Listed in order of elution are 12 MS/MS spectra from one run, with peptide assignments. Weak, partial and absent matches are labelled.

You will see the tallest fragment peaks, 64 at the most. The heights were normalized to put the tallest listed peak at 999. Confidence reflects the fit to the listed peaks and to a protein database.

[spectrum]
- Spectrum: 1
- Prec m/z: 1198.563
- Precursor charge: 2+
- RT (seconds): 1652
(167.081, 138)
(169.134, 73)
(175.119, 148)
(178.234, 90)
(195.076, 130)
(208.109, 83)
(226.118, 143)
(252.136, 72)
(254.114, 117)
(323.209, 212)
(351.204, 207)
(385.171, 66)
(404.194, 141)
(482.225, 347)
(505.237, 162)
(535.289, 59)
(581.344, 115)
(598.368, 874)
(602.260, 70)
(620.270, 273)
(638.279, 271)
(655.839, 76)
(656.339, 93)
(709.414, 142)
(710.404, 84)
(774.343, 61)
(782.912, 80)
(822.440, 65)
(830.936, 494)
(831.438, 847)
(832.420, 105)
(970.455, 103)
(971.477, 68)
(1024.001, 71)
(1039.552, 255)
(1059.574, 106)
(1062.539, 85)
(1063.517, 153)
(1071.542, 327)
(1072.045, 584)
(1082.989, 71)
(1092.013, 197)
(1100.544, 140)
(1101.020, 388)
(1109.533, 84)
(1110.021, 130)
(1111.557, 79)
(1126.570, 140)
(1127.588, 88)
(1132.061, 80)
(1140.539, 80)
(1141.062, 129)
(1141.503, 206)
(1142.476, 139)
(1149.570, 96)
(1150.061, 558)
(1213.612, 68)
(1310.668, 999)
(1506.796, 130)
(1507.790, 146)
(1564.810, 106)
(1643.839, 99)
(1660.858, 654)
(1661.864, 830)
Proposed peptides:
1. SS[+79.9663]PPATDPGPVPSSPSQEPPTKR - 0.50
2. S[+79.9663]SPPATDPGPVPSSPSQEPPTKR - 0.35
Peaks accounted for, taking the likeliest candidate: {"175.119": "y1", "252.136": "int. PGP", "254.114": "b3-H3PO4", "351.204": "int. PGPV", "385.171": "int. PATD", "482.225": "int. PPATD", "535.289": "int. PGPVPS", "581.344": "y5-NH3", "598.368": "y5", "638.279": "b7-H3PO4", "655.839": "y12^2", "656.339": "y12^2 iso1", "830.936": "y16^2", "831.438": "y16^2 iso1", "1039.552": "y9", "1062.539": "y21-H2O^2", "1071.542": "y21^2", "1072.045": "y21^2 iso1", "1126.570": "y10", "1149.570": "prec-H3PO4^2", "1213.612": "y11", "1310.668": "y12", "1506.796": "y14", "1507.790": "y14 iso1", "1643.839": "y16-NH3", "1660.858": "y16", "1661.864": "y16 iso1"}

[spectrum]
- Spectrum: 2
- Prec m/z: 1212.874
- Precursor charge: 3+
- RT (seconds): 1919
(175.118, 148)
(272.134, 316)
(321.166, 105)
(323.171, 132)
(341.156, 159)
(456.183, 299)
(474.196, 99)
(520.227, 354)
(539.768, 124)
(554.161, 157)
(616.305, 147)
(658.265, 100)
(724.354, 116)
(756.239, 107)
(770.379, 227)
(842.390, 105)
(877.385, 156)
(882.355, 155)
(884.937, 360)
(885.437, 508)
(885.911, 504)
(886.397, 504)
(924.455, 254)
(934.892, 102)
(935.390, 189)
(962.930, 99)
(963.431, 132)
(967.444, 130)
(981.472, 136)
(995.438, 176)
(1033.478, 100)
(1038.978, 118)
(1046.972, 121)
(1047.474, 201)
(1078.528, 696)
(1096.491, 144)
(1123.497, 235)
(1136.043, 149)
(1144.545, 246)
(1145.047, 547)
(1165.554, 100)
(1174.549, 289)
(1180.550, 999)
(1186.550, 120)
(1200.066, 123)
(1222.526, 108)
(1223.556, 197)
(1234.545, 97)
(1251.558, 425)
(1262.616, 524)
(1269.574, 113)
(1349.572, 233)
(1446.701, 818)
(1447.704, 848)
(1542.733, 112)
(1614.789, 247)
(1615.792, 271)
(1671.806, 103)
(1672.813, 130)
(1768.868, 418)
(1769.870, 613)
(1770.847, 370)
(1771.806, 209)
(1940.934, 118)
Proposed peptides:
1. RDS[+79.9663]DMASHIQQPGGHGNPGPAPSPSPGPGPGPGASER - 0.98
Peaks accounted for: {"175.118": "y1", "272.134": "b2", "323.171": "int. PGPA", "341.156": "b3-H3PO4", "456.183": "b4-H3PO4", "520.227": "int. PGGHGN", "539.768": "y12^2", "554.161": "b4", "616.305": "y6", "658.265": "b6-H3PO4", "756.239": "b6", "770.379": "y8", "882.355": "b8-H3PO4", "884.937": "y20^2", "885.437": "y20^2 iso1", "924.455": "y10", "962.930": "b19-H3PO4^2", "963.431": "b19-H3PO4^2 iso1", "981.472": "y11", "995.438": "b9-H3PO4", "1046.972": "b21-H3PO4^2", "1047.474": "b21-H3PO4^2 iso1", "1078.528": "y12", "1123.497": "b10-H3PO4", "1136.043": "y26-NH3^2", "1144.545": "y26^2", "1145.047": "y26^2 iso1", "1165.554": "y13", "1200.066": "y27-NH3^2", "1251.558": "b11-H3PO4", "1262.616": "y14", "1446.701": "y16", "1447.704": "y16 iso1", "1614.789": "y18", "1615.792": "y18 iso1", "1671.806": "y19", "1672.813": "y19 iso1", "1768.868": "y20", "1769.870": "y20 iso1"}

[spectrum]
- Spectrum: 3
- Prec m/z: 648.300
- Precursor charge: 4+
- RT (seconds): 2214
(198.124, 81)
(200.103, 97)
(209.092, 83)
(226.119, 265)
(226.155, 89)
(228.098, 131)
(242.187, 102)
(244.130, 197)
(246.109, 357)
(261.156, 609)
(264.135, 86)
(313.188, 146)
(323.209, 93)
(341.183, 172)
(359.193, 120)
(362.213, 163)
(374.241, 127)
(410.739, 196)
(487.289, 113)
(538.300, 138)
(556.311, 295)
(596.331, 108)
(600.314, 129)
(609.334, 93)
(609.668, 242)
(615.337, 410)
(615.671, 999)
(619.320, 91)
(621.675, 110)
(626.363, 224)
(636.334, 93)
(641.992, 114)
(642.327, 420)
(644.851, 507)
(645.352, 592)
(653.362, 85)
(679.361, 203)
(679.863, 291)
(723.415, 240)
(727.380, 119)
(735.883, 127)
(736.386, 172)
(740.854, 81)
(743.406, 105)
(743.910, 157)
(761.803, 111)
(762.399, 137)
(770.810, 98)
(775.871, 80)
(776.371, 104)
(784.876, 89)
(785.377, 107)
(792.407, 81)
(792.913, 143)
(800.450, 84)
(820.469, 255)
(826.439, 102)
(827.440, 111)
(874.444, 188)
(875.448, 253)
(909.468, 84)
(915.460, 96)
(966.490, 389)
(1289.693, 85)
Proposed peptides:
1. DC[+57.0215]YKEEEHFSQSMVPPPKPER - 0.60
Peaks accounted for: {"362.213": "y6^2", "410.739": "y7^2", "609.334": "y5-NH3", "626.363": "y5", "723.415": "y6", "761.803": "b12-H2O^2", "770.810": "b12^2", "820.469": "y7", "874.444": "y15-H2O^2"}

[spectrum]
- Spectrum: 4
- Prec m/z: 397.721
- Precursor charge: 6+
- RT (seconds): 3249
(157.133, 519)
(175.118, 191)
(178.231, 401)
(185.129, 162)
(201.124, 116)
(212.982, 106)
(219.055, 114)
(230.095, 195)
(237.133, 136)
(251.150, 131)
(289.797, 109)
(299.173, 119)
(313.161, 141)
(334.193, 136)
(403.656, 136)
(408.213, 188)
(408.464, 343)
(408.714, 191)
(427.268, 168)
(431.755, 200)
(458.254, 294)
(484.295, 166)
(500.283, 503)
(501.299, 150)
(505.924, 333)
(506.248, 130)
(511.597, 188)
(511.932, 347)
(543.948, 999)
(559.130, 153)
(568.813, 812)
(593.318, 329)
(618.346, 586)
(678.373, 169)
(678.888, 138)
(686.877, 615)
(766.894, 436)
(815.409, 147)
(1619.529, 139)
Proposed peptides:
1. GVLGGALAIPC[+57.0215]HVHHLRPPHSR - 0.90
Peaks accounted for: {"157.133": "int. AL-CO", "175.118": "y1", "185.129": "int. AL", "237.133": "int. HV", "251.150": "int. HL", "299.173": "int. LGGA", "431.755": "y7^2", "458.254": "y11^3", "500.283": "y8^2", "511.597": "y12^3", "511.932": "y12^3 iso1", "543.948": "y13^3", "568.813": "y9^2", "593.318": "y5", "618.346": "y10^2", "678.373": "y11-NH3^2", "686.877": "y11^2", "766.894": "y12^2", "815.409": "y13^2"}

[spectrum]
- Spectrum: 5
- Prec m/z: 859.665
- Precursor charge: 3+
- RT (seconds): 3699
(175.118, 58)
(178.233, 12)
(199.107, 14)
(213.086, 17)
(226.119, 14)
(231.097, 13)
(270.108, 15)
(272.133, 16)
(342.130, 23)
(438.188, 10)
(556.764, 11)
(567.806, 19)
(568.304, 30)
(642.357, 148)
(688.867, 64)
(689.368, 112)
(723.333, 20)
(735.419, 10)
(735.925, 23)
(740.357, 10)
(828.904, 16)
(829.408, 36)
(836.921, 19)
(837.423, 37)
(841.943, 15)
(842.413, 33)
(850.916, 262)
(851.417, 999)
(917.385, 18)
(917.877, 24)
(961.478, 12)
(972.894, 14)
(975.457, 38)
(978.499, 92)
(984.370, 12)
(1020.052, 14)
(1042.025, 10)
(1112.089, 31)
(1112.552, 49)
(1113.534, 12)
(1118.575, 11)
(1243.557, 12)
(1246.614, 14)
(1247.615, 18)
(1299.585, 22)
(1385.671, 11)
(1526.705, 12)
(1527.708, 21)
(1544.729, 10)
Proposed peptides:
1. ASETEENGS[+79.9663]DSFMHSMDPQLER - 0.20
2. AS[+79.9663]ETEENGSDSFMHSMDPQLER - 0.15
3. ASETEENGSDS[+79.9663]FMHSMDPQLER - 0.15
4. ASET[+79.9663]EENGSDSFMHSMDPQLER - 0.10
Peaks accounted for, taking the likeliest candidate: {"175.118": "y1", "270.108": "b3-H2O", "556.764": "y9^2", "642.357": "y5", "740.357": "y6-NH3", "975.457": "y8", "1243.557": "y10"}

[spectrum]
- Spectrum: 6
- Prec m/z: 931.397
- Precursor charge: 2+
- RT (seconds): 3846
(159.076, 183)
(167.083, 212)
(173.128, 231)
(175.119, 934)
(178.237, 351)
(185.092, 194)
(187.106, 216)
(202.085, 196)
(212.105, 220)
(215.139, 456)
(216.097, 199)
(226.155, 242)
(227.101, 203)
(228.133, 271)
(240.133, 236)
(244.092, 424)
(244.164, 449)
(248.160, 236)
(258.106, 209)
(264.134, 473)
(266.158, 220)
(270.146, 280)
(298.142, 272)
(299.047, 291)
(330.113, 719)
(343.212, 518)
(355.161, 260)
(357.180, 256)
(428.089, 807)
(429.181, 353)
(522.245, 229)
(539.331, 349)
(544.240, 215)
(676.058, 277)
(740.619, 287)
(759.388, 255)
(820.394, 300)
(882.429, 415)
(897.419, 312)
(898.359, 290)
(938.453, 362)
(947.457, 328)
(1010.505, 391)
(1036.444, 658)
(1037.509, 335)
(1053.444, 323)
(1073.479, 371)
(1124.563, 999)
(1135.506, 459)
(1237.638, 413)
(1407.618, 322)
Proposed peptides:
1. S[+79.9663]MEVLSVTDGGS[+79.9663]PVPAR - 0.95
2. S[+79.9663]MEVLSVT[+79.9663]DGGSPVPAR - 0.05
Peaks accounted for, taking the likeliest candidate: {"175.119": "y1", "299.047": "b2", "330.113": "b3-H3PO4", "343.212": "y3", "428.089": "b3", "429.181": "b4-H3PO4", "539.331": "y5", "1036.444": "y10", "1124.563": "y12-H3PO4", "1135.506": "y11"}

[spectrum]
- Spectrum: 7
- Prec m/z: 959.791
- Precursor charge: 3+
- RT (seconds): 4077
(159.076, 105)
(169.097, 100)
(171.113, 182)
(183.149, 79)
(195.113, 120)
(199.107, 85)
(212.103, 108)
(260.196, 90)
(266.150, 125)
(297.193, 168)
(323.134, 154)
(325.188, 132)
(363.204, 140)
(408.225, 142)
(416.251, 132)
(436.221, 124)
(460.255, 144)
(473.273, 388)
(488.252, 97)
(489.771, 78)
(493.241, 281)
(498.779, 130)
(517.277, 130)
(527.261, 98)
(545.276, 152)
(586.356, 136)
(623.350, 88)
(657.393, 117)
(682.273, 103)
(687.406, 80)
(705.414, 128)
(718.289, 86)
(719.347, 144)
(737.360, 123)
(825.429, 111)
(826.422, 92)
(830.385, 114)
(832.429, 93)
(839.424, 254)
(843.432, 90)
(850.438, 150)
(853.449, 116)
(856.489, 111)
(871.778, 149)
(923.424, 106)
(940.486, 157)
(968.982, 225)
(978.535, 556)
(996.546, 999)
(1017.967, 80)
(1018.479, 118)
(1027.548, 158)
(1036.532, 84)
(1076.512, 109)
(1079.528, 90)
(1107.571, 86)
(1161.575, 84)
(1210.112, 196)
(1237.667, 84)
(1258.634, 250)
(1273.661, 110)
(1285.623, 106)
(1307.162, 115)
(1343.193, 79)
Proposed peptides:
1. GLQGPGLGYPTSS[+79.9663]TEDLQPGHSSASLIK - 0.35
2. GLQGPGLGYPTSST[+79.9663]EDLQPGHSSASLIK - 0.25
3. GLQGPGLGYPTS[+79.9663]STEDLQPGHSSASLIK - 0.10
4. GLQGPGLGYPT[+79.9663]SSTEDLQPGHSSASLIK - 0.05
Peaks accounted for, taking the likeliest candidate: {"171.113": "b2", "212.103": "int. GPG", "260.196": "y2", "325.188": "int. GPGL", "436.221": "b5-NH3", "488.252": "int. PGLGY", "489.771": "y10-H2O^2", "493.241": "b6-NH3", "498.779": "y10^2", "623.350": "b7", "687.406": "y7-H2O", "705.414": "y7", "825.429": "b9-H2O", "843.432": "b9", "940.486": "b10", "968.982": "y19-H3PO4^2", "978.535": "y10-H2O", "996.546": "y10", "1017.967": "y19^2", "1107.571": "y11-NH3"}

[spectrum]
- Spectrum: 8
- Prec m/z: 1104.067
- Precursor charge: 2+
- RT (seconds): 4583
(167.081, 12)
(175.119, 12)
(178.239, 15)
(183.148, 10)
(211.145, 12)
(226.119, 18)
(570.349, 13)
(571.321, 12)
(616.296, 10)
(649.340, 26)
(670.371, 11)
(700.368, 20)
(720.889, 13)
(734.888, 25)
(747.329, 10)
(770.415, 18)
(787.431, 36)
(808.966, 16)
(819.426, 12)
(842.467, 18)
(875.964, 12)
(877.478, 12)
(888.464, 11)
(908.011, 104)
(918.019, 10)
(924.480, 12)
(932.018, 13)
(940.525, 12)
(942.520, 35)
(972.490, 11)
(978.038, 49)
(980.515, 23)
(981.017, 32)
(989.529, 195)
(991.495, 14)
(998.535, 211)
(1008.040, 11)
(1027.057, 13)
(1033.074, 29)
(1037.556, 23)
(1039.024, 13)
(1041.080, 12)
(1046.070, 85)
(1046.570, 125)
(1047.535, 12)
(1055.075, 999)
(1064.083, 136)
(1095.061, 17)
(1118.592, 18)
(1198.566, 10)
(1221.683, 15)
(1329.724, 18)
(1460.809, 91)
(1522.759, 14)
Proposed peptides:
1. GPAS[+79.9663]PTRPAAPRPTEAPLLDL - 0.98
Peaks accounted for: {"183.148": "int. PL-CO", "211.145": "int. PL", "226.119": "b3", "570.349": "y5", "571.321": "b12-H3PO4^2", "649.340": "b7-H3PO4", "670.371": "b14-H3PO4^2", "734.888": "b15-H3PO4^2", "747.329": "b7", "770.415": "y7", "808.966": "y15^2", "888.464": "b10-H3PO4", "908.011": "y17^2", "924.480": "b18^2", "932.018": "b19-H3PO4^2", "942.520": "y18-H3PO4^2", "972.490": "b19-NH3^2", "978.038": "y19-H3PO4^2", "981.017": "b19^2", "989.529": "b20-H3PO4^2", "991.495": "y18^2", "1055.075": "prec-H3PO4^2", "1095.061": "prec-H2O^2", "1221.683": "y11", "1460.809": "y14"}

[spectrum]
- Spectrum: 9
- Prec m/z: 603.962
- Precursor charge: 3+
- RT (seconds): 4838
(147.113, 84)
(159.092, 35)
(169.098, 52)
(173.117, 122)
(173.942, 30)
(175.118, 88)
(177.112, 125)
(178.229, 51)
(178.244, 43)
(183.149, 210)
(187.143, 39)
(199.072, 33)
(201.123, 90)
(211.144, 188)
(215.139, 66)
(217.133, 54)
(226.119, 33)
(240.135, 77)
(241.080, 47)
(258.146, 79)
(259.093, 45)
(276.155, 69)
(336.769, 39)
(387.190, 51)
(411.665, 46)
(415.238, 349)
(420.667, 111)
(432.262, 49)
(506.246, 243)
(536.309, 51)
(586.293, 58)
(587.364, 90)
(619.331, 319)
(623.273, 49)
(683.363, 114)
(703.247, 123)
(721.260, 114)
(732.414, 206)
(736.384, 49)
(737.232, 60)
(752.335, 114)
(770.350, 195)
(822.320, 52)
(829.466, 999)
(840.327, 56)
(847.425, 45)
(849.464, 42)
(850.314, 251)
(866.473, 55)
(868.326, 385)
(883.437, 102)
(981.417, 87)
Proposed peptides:
1. LSHS[+79.9663]DTFIPLLTEEK - 0.80
2. LS[+79.9663]HSDTFIPLLTEEK - 0.15
Peaks accounted for, taking the likeliest candidate: {"147.113": "y1", "183.149": "int. IP-CO", "187.143": "int. LT-CO", "201.123": "b2", "211.144": "int. IP", "215.139": "int. LT", "241.080": "int. EE-H2O", "258.146": "y2-H2O", "259.093": "int. EE", "276.155": "y2", "387.190": "y3-H2O", "415.238": "y7^2", "506.246": "y4", "536.309": "y9-H2O^2", "619.331": "y5", "623.273": "b6-H3PO4", "683.363": "int. PLLTEE", "703.247": "b6-H2O", "721.260": "b6", "732.414": "y6", "770.350": "b7-H3PO4", "829.466": "y7", "840.327": "a7", "850.314": "b7-H2O", "868.326": "b7", "883.437": "b8-H3PO4", "981.417": "b8"}

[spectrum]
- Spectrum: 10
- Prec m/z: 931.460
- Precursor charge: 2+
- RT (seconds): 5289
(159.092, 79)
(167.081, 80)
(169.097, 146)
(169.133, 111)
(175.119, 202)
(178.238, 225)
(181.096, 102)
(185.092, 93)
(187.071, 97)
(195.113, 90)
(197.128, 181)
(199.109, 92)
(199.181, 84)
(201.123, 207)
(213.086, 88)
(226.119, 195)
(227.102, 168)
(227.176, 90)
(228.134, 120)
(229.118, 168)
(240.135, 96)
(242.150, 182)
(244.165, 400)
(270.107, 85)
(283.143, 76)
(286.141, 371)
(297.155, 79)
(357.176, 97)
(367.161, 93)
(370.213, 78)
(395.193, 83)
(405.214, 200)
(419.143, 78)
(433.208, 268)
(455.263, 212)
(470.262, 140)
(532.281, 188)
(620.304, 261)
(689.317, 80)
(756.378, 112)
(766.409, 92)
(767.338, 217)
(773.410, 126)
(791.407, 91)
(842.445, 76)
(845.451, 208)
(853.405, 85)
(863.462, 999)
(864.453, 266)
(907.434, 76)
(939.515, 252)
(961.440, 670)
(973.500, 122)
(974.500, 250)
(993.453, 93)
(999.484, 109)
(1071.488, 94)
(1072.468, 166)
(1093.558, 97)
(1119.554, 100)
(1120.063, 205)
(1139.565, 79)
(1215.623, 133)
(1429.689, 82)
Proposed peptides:
1. DLGFVQLQPPGDLAS[+79.9663]PK - 0.99
Peaks accounted for: {"201.123": "a2", "229.118": "b2", "244.165": "y2", "270.107": "int. PGD", "286.141": "b3", "357.176": "int. GDLA", "367.161": "int. PPGD", "405.214": "a4", "433.208": "b4", "532.281": "b5", "766.409": "y8-H3PO4", "767.338": "y7", "773.410": "b7", "863.462": "y9-H3PO4", "961.440": "y9", "1071.488": "y10-H2O", "1072.468": "y10-NH3", "1429.689": "y13"}

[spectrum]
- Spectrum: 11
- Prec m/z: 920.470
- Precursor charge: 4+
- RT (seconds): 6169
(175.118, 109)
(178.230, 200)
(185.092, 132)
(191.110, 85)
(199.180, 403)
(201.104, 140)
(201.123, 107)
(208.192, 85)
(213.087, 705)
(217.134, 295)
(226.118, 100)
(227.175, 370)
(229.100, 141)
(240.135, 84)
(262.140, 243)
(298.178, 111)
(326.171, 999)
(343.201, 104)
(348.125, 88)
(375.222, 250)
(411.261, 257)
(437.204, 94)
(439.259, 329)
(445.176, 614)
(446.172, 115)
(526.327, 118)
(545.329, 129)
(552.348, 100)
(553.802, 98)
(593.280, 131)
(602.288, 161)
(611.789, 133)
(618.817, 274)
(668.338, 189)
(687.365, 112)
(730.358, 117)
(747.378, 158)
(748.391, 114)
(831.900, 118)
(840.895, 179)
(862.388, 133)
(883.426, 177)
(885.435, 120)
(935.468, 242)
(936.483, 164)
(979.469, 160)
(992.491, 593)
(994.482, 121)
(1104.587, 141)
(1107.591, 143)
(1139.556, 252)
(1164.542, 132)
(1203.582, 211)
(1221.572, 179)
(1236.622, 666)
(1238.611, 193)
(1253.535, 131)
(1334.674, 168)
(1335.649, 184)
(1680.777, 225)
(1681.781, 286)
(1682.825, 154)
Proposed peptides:
1. LIEGLKS[+79.9663]PDTSLLLPDLLPMTDPFGSTSDAVIDK - 0.85
Peaks accounted for: {"185.092": "int. PD-CO", "199.180": "a2", "201.104": "int. PM-CO", "201.123": "int. SL", "213.087": "int. PD", "227.175": "b2", "229.100": "int. PM", "262.140": "y2", "326.171": "int. LPD", "348.125": "int. MTD", "375.222": "y3", "439.259": "int. LLPD", "445.176": "int. PMTD", "526.327": "b5", "545.329": "y5", "602.288": "b11-H2O^2", "618.817": "y12^2", "730.358": "y7-NH3", "747.378": "y7", "831.900": "y16-H2O^2", "840.895": "y16^2", "935.468": "y9", "992.491": "y10", "1139.556": "y11", "1203.582": "b11-H2O", "1221.572": "b11", "1236.622": "y12", "1334.674": "b12", "1680.777": "y16", "1681.781": "y16 iso1"}

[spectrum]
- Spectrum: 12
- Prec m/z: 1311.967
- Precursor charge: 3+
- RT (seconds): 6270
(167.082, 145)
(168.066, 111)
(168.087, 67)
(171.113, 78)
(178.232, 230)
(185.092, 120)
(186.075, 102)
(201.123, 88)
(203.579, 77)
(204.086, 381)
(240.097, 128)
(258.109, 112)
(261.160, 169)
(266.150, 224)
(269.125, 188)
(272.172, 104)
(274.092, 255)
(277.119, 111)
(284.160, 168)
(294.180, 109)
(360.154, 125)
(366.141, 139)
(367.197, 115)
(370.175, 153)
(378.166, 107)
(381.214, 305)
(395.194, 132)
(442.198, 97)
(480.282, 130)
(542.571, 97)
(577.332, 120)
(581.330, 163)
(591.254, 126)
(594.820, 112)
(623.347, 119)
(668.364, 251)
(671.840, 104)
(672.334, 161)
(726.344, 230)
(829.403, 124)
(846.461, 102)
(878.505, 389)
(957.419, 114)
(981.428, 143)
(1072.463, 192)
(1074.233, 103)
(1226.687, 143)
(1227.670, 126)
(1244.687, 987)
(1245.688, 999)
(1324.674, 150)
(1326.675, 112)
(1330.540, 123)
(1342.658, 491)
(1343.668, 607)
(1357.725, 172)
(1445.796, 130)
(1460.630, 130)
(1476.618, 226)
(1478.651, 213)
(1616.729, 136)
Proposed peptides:
1. EQPGNTVSSGQEDFPSVLFETAASLPSLS[+79.9663]PLSTVSFK - 0.75
2. EQPGNTVSSGQEDFPSVLFETAASLPS[+79.9663]LSPLSTVSFK - 0.15
Peaks accounted for, taking the likeliest candidate: {"240.097": "b2-H2O", "258.109": "b2", "266.150": "int. PSV-H2O", "269.125": "int. PGN", "284.160": "int. PSV", "294.180": "y2", "360.154": "int. DFP", "370.175": "int. PGNT", "378.166": "int. FET", "381.214": "y3", "480.282": "y4", "581.330": "y5", "668.364": "y6", "671.840": "y12^2", "726.344": "b7", "878.505": "y8", "957.419": "b10", "1244.687": "y12-H3PO4", "1245.688": "y12-H3PO4 iso1", "1324.674": "y12-H2O", "1342.658": "y12", "1343.668": "y12 iso1", "1476.618": "b14"}

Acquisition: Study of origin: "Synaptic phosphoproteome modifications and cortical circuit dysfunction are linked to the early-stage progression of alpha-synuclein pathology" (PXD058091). Species of origin: Mus musculus. Mice were injected in the cortex or striatum with mouse alpha-synuclein preformed fibrils (PFFs) or monomeric alpha-synuclein as control to model early synucleinopathy. Phosphoproteomics of sensorimotor cortex homogenates 3 months post-injection compares PFF- versus monomer-injected animals for each injection site. Conditions of this sample: strain: C57; material: sensorimotor cortex homogenate; treatment: alpha-synuclein preformed fibrils; time: 3 months post-injection; extract: phosphopeptide enrichment (PolyMAC). Protease used: trypsin. Setup: Orbitrap Fusion Lumos, HCD.